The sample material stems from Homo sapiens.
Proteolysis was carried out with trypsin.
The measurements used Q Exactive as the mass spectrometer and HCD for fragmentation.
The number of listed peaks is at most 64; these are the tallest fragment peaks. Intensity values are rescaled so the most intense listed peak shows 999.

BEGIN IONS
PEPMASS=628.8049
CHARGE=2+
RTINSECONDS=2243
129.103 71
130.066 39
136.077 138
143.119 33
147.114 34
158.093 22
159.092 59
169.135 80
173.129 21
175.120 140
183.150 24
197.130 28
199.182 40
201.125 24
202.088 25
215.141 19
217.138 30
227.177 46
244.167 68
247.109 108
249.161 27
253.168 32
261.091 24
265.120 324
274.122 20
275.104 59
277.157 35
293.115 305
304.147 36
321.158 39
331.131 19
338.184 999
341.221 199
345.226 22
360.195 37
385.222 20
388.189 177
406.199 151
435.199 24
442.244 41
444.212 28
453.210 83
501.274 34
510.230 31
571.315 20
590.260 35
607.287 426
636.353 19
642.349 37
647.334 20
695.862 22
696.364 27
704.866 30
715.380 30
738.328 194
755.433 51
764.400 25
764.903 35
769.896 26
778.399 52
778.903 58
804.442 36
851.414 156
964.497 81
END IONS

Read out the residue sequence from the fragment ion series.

The precursor at m/z 628.8049, charge 2+, has a neutral mass of 1255.595 Da.

y series (read from the C-terminus; start 19.018, water plus a proton):
y1 175.120: +156.102 = R
y2 338.184: +163.064 = Y
y3 453.210: +115.026 = D
y4 510.230: +57.020 = G
y5 607.287: +97.057 = P
y6 738.328: +131.041 = M
y7 851.414: +113.086 = L/I
y8 964.497: +113.083 = L/I
What is left from the last y ion to MH+: 292.11 = a gap that may be E + Y (this step gives no order)

b series, read from the N-terminus, starting from a proton (1.007):
b2 293.115: +292.108 = a gap that may be E + Y (this step gives no order)
b3 406.199: +113.084 = L/I

The steps fix [292.108]LLMPGDYR, where a mass stands for residues that they leave open. L stands for leucine or isoleucine, which have the same mass.

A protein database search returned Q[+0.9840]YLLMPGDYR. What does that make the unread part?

The gap of 292.108 is Q[+0.9840]Y, calculated 292.106.
Total: 1255.591 Da calculated, 1255.595 Da from the precursor.

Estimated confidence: confident
Fragment assignments: 175.120 is y1 | 338.184 is y2 | 453.210 is y3 | 510.230 is y4 | 607.287 is y5 | 304.147 is y5^2+ | 738.328 is y6 | 851.414 is y7 | 964.497 is y8 | 293.115 is b2 | 406.199 is b3 | 158.093 is y1-NH3 | 321.158 is y2-NH3 | 435.199 is y3-H2O | 590.260 is y5-NH3 | 275.104 is b2-H2O | 388.189 is b3-H2O | 501.274 is b4-H2O | 265.120 is a2 | 199.182 is internal LL-CO | 227.177 is internal LL | 249.161 is internal YL-CO | 277.157 is internal YL | 136.077 is imm. Y